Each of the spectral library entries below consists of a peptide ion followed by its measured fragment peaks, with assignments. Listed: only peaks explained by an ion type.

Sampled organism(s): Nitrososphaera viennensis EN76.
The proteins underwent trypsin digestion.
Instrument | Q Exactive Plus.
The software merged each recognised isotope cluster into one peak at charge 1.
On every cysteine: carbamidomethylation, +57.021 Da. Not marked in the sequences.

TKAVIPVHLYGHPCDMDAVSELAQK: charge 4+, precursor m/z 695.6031
212.138 37 b2-H2O
213.123 6 b2-NH3
230.150 85 b2
257.160 30 y2-H2O
258.091 16 internal PC
258.145 36 y2-NH3
275.172 22 y2
283.177 10 b3-H2O
284.197 11 internal AVI
301.188 23 b3
334.187 11 internal PVH
346.209 29 y3
373.118 16 internal PCD
400.254 11 b4
423.759 8 b8++
447.271 10 internal IPVH
459.293 29 y4
513.339 29 b5
619.188 6 internal PCDMD
675.367 69 y6
690.985 6 y18+++
709.460 19 b7
756.366 9 y20+++
756.694 22 y20+++ M+1
774.436 20 y7
845.469 33 y8
910.903 19 y16++
960.502 35 y9
1091.532 11 y10
1134.029 34 y20++
1206.561 27 y11
1366.613 5 y12
1463.647 100 y13
1933.887 22 y17
2070.938 43 y18
2267.080 53 y20
Assignment confidence: confident, 99%

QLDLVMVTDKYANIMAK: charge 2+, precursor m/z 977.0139
147.113 15 y1
200.139 6 y2-H2O
214.155 30 a2
218.150 24 y2
224.139 6 b2-H2O
225.123 10 b2-NH3
228.134 7 internal NI
229.118 8 internal LD
242.150 24 b2
328.187 13 internal DLV
339.166 22 b3-H2O
340.149 19 b3-NH3
342.201 7 internal LDL
349.190 30 y3
357.176 66 b3
441.270 6 internal LDLV
442.267 16 a4
452.250 18 b4-H2O
453.234 31 b4-NH3
459.226 5 internal DLVM
462.279 7 y4
470.261 44 b4
541.335 10 a5
551.320 11 b5-H2O
552.304 35 b5-NH3
569.331 27 b5
576.317 10 y5
647.355 14 y6
682.359 5 b6-H2O
683.344 12 b6-NH3
692.853 4 y12++
700.369 11 b6
781.425 10 b7-H2O
799.440 8 b7
810.415 19 y7
938.516 24 y8
968.010 11 parent-H2O++
1036.516 13 y9-NH3
1053.543 16 y9
1154.587 63 y10
1253.656 43 y11
1366.682 7 y12-H2O
1384.697 100 y12
1483.763 43 y13
1491.756 4 b13
1711.877 27 y15
1953.021 35 parent
Assignment confidence: confident, 99%